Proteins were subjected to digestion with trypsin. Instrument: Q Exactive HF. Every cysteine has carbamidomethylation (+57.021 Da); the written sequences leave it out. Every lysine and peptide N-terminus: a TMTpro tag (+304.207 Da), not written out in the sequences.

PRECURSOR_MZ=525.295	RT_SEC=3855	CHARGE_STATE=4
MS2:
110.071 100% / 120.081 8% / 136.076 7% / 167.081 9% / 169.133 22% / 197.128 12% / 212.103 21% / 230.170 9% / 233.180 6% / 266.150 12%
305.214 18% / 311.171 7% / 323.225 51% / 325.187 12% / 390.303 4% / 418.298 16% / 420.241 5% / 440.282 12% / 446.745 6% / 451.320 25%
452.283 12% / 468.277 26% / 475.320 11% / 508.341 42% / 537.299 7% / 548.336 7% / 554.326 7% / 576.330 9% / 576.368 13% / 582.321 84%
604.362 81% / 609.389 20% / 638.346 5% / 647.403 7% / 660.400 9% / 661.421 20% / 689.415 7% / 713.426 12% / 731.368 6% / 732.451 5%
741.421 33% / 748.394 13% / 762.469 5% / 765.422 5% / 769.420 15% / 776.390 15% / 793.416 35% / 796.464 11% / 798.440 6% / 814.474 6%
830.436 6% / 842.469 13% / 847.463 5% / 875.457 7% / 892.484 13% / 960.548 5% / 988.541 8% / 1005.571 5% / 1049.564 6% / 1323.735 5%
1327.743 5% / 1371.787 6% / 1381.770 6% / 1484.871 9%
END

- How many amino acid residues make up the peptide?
  Its length is 13 residues.

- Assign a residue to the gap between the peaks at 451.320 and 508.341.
  Gap of 57.021 observed, consistent with residue mass 57.021 for glycine (G).

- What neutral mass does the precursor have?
  Using (m/z − 1.00728) × 4, the mass is 2097.151 Da.

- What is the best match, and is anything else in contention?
  1. YNPNVLPVQCTGK (99%)

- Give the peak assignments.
  136.076 is immonium Y, 305.214 is whole tag, 311.171 is internal PNV, 325.187 is internal PVQ, 440.282 is a1, 451.320 is y1, 468.277 is b1, 508.341 is y2, 554.326 is a2, 582.321 is b2, 609.389 is y3, 765.422 is a4, 769.420 is y4, 776.390 is b4-NH3, 793.416 is b4, 875.457 is b5-NH3, 892.484 is b5, 988.541 is b6-NH3, 1005.571 is b6

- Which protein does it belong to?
  Sodium/potassium-transporting ATPase subunit beta-1 (Atp1b1, P07340), residues 205 to 217.